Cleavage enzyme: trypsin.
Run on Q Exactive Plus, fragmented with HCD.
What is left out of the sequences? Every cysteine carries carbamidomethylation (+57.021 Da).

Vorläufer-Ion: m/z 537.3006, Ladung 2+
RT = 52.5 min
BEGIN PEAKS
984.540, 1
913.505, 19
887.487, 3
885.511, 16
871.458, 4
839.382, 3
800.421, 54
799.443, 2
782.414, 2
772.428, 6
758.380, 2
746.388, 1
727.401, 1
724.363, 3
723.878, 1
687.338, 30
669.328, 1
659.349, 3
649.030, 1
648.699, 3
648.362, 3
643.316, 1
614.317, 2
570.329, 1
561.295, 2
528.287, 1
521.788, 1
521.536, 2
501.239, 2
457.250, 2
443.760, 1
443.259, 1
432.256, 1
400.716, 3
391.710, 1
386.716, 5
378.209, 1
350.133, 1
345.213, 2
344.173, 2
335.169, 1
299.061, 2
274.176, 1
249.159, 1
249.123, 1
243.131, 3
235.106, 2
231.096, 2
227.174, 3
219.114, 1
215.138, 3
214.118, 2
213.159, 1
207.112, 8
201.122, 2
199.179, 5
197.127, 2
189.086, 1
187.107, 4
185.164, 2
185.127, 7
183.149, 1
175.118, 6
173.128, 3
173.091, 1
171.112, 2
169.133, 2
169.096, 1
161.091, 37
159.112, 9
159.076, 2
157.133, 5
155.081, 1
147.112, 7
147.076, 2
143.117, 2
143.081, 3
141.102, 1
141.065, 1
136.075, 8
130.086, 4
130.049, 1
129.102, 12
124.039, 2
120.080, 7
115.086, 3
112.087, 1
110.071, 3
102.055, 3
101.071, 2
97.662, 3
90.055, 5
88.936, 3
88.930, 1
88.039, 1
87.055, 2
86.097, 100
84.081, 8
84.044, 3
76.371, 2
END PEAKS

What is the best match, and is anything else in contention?
- SVNRTELIAA - 99%

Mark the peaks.
84.044 → imm E-H2O
86.097 → imm L/I
87.055 → imm N
90.055 → y1
102.055 → imm E
112.087 → imm R-NH3
143.081 → y2-H2O
157.133 → int. IA-CO
159.112 → a2
161.091 → y2
169.096 → b2-H2O
185.127 → int. IA
187.107 → b2
199.179 → int. LI-CO
214.118 → int. VN
215.138 → int. EL-CO
227.174 → int. LI
231.096 → int. TE
243.131 → int. EL
274.176 → y3
335.169 → b6-H2O++
344.173 → b6++
391.710 → b7-H2O++
400.716 → b7++
457.250 → b4
501.239 → int. NRTE
669.328 → b6-H2O
687.338 → b6
772.428 → a7
782.414 → b7-H2O
800.421 → b7
885.511 → a8
887.487 → y8
913.505 → b8
984.540 → b9

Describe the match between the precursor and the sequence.
Expected m/z 537.3011; deviation -1.0 ppm.